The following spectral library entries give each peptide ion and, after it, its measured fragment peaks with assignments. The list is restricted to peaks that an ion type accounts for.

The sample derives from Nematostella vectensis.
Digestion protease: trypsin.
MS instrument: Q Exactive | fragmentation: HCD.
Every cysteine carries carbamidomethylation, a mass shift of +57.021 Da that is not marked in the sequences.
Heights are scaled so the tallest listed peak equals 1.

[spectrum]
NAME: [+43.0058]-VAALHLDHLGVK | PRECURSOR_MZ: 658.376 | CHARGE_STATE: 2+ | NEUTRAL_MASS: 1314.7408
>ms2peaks
110.071:0.56 = Imm-H
115.087:0.22 = a1
129.102:0.67 = y1-H2O
130.086:0.30 = y1-NH3
143.081:0.37 = b1
147.113:0.61 = y1
171.113:0.22 = internal-LG
201.123:0.14 = internal-LD-CO
214.118:1.00 = b2
229.119:0.11 = internal-LD
246.181:0.41 = y2
251.149:0.13 = internal-LH
285.155:0.91 = b3
303.203:0.27 = y3
366.179:0.07 = internal-HLD
398.239:0.14 = b4
416.288:0.19 = y4
450.741:0.12 = b8 2+
459.761:0.52 = y8 2+
516.305:0.21 = y9 2+
535.300:0.13 = b5
535.790:0.24 = b10 2+
551.823:0.23 = y10 2+
553.345:0.24 = y5
587.342:0.33 = y11 2+
650.369:0.13 = y6-H2O
668.372:0.23 = y6
781.457:0.44 = y7
918.514:0.62 = y8
1031.604:0.15 = y9
1102.648:0.05 = y10
ID confidence: 90%

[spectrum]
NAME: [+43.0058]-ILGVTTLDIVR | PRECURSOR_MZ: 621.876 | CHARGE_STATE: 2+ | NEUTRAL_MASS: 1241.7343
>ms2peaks
86.097:1.00 = Imm-L/I
129.102:0.94 = a1
157.097:0.75 = b1
173.129:0.10 = internal-VT-CO
175.119:0.29 = y1
201.123:0.07 = internal-VT
242.187:0.07 = a2
270.182:0.43 = b2
327.203:0.82 = b3
387.271:0.09 = y3
502.301:0.18 = y4
534.829:0.06 = y10-H2O 2+
615.382:0.06 = y5
716.426:0.23 = y6
817.479:0.98 = y7
916.539:0.08 = y8
973.564:0.54 = y9
1086.638:0.23 = y10
ID confidence: 85%